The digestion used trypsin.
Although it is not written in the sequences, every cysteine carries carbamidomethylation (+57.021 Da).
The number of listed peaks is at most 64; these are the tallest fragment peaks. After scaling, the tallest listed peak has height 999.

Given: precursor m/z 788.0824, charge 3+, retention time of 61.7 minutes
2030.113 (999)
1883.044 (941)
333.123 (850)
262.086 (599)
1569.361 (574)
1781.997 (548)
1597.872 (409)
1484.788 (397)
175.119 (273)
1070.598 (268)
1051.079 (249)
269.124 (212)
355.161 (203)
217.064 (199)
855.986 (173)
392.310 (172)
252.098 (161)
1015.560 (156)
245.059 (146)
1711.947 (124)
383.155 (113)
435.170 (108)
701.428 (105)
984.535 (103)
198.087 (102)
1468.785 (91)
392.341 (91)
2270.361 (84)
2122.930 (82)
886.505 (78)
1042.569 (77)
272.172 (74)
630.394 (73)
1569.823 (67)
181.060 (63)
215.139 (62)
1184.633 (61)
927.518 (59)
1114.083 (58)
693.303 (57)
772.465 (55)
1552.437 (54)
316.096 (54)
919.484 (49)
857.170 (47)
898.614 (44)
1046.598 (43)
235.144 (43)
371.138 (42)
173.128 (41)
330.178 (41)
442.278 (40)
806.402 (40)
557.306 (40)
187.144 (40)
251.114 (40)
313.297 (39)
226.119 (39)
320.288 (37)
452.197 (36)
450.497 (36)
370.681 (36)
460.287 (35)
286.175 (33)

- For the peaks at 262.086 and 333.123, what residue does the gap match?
  It works out to 71.037, which fits alanine (A) (residue mass 71.037).

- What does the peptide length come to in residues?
  Residues: 23.

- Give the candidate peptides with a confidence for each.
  {"M[+15.9949]NAFTALLSGRNPSNAAGLITAR": "high, 99%"}

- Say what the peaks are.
  175.119 y1
187.144 internal-IT-CO
198.087 b2-CH4SO
215.139 internal-IT
245.059 b2-NH3
262.086 b2
269.124 b3-CH4SO
286.175 internal-TAL
316.096 b3-NH3
330.178 y3-NH3
333.123 b3
442.278 y4-H2O
460.287 y4
630.394 y6
701.428 y7
772.465 y8
855.986 y17²⁺
886.505 y9
1015.560 y20²⁺
1042.569 y21-NH3²⁺
1051.079 y21²⁺
1070.598 y11
1184.633 y12
1484.788 y15
1597.872 y16
1781.997 y18
1883.044 y19
2030.113 y20

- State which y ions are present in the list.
  y1, y4, y6, y7, y8, y9, y11, y12, y15, y16, y17, y18, y19, y20 and y21.